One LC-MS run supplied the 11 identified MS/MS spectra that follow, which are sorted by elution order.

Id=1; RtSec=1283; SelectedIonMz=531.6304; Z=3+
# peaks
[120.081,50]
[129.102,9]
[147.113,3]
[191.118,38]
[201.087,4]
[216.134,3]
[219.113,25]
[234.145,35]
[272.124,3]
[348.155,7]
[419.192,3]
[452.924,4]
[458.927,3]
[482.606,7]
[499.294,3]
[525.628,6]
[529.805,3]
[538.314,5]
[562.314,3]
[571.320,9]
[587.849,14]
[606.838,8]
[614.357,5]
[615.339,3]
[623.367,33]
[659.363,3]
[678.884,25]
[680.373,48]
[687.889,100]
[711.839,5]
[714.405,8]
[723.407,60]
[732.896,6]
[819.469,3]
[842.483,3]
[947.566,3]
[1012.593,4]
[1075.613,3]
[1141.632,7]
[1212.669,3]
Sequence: FAEAVQKSRKVDSK 99%
Molecular formula: C69H117N21O22; Theoretical neutral mass: 1591.8682 Da; Order taken from the database: S8-D12
Annotation: 120.081 imm F; 129.102 y1-H2O; 147.113 y1; 191.118 a2; 201.087 internal AE; 216.134 y2-H2O; 219.113 b2; 234.145 y2; 272.124 internal AEA; 348.155 b3; 419.192 b4; 458.927 y12+++; 482.606 y13+++; 525.628 parent-H2O+++; 529.805 y9-NH3++; 538.314 y9++; 587.849 y10++; 623.367 y11++; 678.884 y12-H2O++; 680.373 b12++; 687.889 y12++; 714.405 y13-H2O++; 723.407 y13++; 819.469 y7; 947.566 y8; 1075.613 y9

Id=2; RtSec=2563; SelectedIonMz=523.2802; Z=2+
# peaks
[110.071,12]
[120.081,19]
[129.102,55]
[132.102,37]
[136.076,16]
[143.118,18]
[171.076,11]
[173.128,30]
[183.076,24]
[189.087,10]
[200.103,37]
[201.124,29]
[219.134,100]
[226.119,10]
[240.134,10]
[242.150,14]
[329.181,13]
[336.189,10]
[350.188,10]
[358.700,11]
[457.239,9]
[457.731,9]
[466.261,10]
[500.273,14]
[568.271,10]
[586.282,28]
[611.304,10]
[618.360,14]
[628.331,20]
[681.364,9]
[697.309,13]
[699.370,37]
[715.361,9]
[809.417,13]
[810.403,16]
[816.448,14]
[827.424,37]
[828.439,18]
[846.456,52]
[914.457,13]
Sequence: AQKEELQSL 99%
Molecular formula: C44H76N12O17; Theoretical neutral mass: 1044.5451 Da; Order taken from the database: A1-Q2, K3-E4
Annotation: 132.102 y1; 183.076 b2-NH3; 200.103 b2; 201.124 y2-H2O; 219.134 y2; 242.150 internal LQ; 329.181 y3-H2O; 350.188 b6++; 457.239 b4; 457.731 b8++; 500.273 internal KEEL; 568.271 b5-H2O; 586.282 b5; 699.370 b6; 809.417 b7-H2O; 810.403 b7-NH3; 827.424 b7; 828.439 y7-H2O; 846.456 y7; 914.457 b8

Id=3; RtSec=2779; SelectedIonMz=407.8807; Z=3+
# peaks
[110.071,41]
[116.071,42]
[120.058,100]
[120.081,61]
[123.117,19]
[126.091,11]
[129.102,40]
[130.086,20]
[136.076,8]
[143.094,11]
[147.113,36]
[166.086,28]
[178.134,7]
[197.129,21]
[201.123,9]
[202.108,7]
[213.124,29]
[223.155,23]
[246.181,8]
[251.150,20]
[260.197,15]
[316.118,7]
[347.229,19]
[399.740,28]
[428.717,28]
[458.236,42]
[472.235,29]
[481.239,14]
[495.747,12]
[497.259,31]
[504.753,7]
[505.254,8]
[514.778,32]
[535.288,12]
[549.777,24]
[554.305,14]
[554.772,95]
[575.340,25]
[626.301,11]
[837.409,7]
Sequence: IDRAEDRSIF 99%
Molecular formula: C52H84N16O18; Theoretical neutral mass: 1220.6149 Da; Order taken from the database: A4-R7
Annotation: 120.081 imm F; 166.086 y1; 201.123 a2; 428.717 b7++; 472.235 b8++; 497.259 y8++; 554.772 y9++; 837.409 y7

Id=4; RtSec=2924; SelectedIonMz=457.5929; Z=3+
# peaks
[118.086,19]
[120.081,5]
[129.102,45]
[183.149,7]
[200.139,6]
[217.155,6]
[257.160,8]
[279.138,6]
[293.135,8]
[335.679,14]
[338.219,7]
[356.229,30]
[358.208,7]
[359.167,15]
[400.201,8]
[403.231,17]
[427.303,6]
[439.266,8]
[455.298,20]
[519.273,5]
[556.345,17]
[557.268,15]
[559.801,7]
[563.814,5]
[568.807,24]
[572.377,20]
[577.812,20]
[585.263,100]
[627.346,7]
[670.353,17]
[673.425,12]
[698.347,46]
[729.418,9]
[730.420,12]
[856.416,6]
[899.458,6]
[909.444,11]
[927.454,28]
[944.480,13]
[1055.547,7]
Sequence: SDRPELTGAKVVV 99%
Molecular formula: C59H103N17O20; Theoretical neutral mass: 1369.7565 Da; Order taken from the database: S1-R3, P4-E5
Annotation: 118.086 y1; 200.139 internal AK; 217.155 y2; 257.160 internal GAK; 293.135 b5++; 356.229 internal GAKV; 358.208 internal TGAK; 359.167 b3; 400.201 b7++; 519.273 b10-H2O++; 557.268 a5; 568.807 b11-H2O++; 572.377 y6; 577.812 b11++; 585.263 b5; 627.346 b12++; 670.353 a6; 673.425 y7; 698.347 b6; 856.416 b8; 899.458 a9; 909.444 b9-H2O; 927.454 b9; 1055.547 b10

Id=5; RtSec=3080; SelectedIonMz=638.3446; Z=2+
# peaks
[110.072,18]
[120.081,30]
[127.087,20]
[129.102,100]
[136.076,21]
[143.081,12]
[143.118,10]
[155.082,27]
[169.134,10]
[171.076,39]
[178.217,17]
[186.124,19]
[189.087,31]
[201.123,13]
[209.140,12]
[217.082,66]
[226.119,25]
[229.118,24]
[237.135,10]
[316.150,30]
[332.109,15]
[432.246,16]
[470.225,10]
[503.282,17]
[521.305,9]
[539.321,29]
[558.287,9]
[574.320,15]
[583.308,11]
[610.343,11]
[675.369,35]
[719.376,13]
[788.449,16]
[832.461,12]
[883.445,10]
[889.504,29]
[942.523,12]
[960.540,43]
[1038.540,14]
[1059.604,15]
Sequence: SEVATLTAAGKEV 99%
Molecular formula: C54H94N14O21; Theoretical neutral mass: 1274.6718 Da; Order taken from the database: S1-E2, G10-V13
Annotation: 143.081 internal AA; 186.124 internal GK; 189.087 a2; 217.082 b2; 229.118 y2-H2O; 316.150 b3; 432.246 y4; 470.225 b5-H2O; 503.282 y5; 521.305 y11-H2O++; 574.320 y6; 583.308 b6-H2O; 675.369 y7; 788.449 y8; 883.445 b10-H2O; 889.504 y9; 942.523 y10-H2O; 960.540 y10; 1059.604 y11

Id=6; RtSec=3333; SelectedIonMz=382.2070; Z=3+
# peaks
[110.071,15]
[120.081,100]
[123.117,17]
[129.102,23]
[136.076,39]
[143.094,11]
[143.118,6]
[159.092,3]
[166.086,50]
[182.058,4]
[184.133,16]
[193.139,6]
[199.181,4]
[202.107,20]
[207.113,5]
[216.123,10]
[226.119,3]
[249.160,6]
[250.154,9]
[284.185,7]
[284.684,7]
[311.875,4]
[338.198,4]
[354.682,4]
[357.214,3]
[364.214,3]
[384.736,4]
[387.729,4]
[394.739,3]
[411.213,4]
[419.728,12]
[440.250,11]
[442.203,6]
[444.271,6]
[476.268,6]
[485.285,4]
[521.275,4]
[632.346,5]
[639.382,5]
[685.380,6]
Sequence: KDLM(+15.99)KAYLF 90%
Molecular formula: C54H85N11O14S; Theoretical neutral mass: 1143.5998 Da; Order taken from the database: K1-L3, M4-K5, A6-L8
Annotation: 120.081 imm F; 136.076 imm Y; 166.086 y1; 226.119 b2-H2O; 357.214 b3; 440.250 b4-CH4SO; 632.346 b5; 639.382 b6-CH4SO; 685.380 b6-H2O

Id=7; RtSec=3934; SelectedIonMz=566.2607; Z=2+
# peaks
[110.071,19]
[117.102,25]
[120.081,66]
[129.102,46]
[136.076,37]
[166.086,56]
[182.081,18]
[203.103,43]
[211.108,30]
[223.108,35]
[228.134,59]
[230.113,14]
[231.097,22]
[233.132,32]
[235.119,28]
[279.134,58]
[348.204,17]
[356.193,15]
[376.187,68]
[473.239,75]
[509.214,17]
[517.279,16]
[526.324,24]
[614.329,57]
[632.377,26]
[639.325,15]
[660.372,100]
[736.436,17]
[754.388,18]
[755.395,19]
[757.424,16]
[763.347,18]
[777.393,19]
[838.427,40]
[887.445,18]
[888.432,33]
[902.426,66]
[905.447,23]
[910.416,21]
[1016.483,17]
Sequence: TEM(+15.99)ERVFGF 99%
Molecular formula: C50H74N12O16S; Theoretical neutral mass: 1130.5066 Da; Order taken from the database: T1-E2, E4-F7
Annotation: 120.081 imm F; 166.086 y1; 203.103 a2; 223.108 y2; 231.097 b2; 754.388 y6
Apparently also in the isolation window: VQQYPHITF (2+), giving 228.134 b2; 356.193 b3; 517.279 y4; 614.329 y5; 777.393 y6; 905.447 y7

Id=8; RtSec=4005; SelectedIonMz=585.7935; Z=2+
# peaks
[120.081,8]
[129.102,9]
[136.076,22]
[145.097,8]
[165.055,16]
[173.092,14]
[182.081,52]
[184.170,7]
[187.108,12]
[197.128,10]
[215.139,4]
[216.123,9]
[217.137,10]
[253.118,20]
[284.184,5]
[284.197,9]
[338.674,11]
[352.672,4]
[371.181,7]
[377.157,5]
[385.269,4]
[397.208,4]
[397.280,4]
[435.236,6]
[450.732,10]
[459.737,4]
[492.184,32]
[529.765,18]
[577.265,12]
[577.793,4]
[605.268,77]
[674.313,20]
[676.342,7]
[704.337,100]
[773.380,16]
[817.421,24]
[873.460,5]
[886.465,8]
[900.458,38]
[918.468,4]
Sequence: (-17.03)-QQHDIVITAY 99%
Molecular formula: C53H79N13O17; Theoretical neutral mass: 1169.5717 Da; Order taken from the database: Q1-H3
Annotation: 136.076 imm Y; 145.097 internal TA-CO; 173.092 internal TA; 182.081 y1; 197.128 internal IT-H2O; 215.139 internal IT; 253.118 y2; 352.672 b6++; 377.157 b3; 450.732 b8-H2O++; 459.737 b8++; 492.184 b4; 605.268 b5; 676.342 a6; 704.337 b6; 817.421 b7; 900.458 b8-H2O; 918.468 b8

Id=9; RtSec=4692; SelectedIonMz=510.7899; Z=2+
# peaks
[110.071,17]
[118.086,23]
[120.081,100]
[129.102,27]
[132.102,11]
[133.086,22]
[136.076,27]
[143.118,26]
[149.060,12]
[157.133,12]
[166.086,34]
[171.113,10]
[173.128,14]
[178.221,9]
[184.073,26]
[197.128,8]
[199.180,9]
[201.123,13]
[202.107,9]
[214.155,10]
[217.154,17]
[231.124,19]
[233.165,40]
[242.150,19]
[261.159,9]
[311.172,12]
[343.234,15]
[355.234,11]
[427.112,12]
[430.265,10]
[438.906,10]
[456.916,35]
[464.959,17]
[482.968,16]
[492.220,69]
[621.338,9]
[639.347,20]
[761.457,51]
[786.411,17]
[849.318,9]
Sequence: QLIQSSFVV 98%
Molecular formula: C47H77N11O14; Theoretical neutral mass: 1019.5651 Da; Order taken from the database: Q1-L2, Q4-F7
Annotation: 118.086 y1; 120.081 imm F; 214.155 a2; 217.154 y2; 242.150 b2; 355.234 b3; 639.347 b6-H2O; 786.411 b7-H2O

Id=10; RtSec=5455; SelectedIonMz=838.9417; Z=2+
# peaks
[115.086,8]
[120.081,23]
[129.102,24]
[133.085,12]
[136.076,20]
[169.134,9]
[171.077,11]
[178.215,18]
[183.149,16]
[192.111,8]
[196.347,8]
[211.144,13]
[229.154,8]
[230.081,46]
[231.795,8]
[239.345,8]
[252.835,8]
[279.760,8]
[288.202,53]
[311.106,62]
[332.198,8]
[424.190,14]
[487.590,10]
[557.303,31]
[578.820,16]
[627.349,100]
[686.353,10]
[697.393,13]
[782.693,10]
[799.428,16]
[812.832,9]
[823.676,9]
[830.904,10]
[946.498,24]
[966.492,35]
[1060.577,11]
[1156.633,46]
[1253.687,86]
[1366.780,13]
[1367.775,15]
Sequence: YM(+15.99)LPPLFLEPGDLR 99%
Molecular formula: C79H121N17O21S; Theoretical neutral mass: 1675.8644 Da; Order taken from the database: Y1-M2, P5-L6, P10-D12, L13-R14
Annotation: 120.081 imm F; 136.076 imm Y; 183.149 internal LP-CO; 211.144 internal LP; 288.202 y2; 311.106 b2; 424.190 b3; 557.303 y5; 578.820 y10++; 627.349 y11++; 686.353 y6; 697.393 internal PPLFLE; 799.428 y7; 946.498 y8; 1156.633 y10; 1253.687 y11; 1366.780 y12; 1367.775 y12 isotope

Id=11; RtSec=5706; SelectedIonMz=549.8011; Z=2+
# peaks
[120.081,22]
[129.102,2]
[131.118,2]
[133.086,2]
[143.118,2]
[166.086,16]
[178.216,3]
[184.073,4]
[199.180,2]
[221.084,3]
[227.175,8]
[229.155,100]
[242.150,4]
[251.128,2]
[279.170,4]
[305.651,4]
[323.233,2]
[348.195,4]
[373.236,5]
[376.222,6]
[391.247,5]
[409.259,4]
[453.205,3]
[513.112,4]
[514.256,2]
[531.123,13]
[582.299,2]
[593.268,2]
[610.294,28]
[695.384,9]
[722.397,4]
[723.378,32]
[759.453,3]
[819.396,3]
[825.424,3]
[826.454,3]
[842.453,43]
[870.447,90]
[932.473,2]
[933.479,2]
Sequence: (-17.03)-QDLNRIFPL 98%
Molecular formula: C51H79N13O14; Theoretical neutral mass: 1097.5869 Da; Order taken from the database: Q1-L3, N4-R5, P8-L9
Annotation: 120.081 imm F; 229.155 y2; 305.651 b5++; 376.222 y3; 582.299 a5; 593.268 b5-NH3; 610.294 b5; 695.384 a6; 723.378 b6; 759.453 y6; 842.453 a7; 870.447 b7

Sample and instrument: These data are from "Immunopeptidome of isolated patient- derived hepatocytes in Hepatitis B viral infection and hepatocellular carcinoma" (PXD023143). The sample analysed here came from Homo sapiens. The sample: extract: HLA-I bound peptides (immunoprecipitation). No digest: the peptides were measured without adding a protease. The fragmentation method was HCD, and the measurements were made on Orbitrap Fusion Lumos.